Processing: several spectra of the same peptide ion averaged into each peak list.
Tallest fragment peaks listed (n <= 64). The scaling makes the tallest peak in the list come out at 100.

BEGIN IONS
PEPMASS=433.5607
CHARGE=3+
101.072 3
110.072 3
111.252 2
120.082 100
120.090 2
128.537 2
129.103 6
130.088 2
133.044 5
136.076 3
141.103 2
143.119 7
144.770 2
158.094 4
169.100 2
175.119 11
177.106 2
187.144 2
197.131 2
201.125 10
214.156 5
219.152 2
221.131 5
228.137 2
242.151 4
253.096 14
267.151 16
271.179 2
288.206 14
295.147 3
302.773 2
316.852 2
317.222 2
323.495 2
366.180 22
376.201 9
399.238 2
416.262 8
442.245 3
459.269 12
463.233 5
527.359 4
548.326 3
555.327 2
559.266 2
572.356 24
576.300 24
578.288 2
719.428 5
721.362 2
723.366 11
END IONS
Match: DHLPIFC[Carbamidomethyl]QLR
Match confidence: firm, 99%
Mods: carbamidomethylation on C7
Chemical formula: C58H91N17O15S
Explained intensity: 63%
Bonds covered: 8 of 9
Protein match: Siroheme synthase (cysG, P0AEA8)
Location: 2-11
Species: Escherichia coli
Residues the ladder does not order: D1-H2
Identified fragments:
imm Q	101.072
imm H	110.072
imm F	120.082
imm C(cam)	133.044
y1-NH3	158.094
y1	175.119
internal QL-CO	214.156
internal QL	242.151
b2	253.096
y2-NH3	271.179
y2	288.206
b3	366.180
y3-NH3	399.238
y3	416.262
b4	463.233
a5	548.326
y4-NH3	559.266
b5	576.300
b6	723.366

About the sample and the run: The material is from Escherichia coli. The technique used to fragment the peptides was HCD.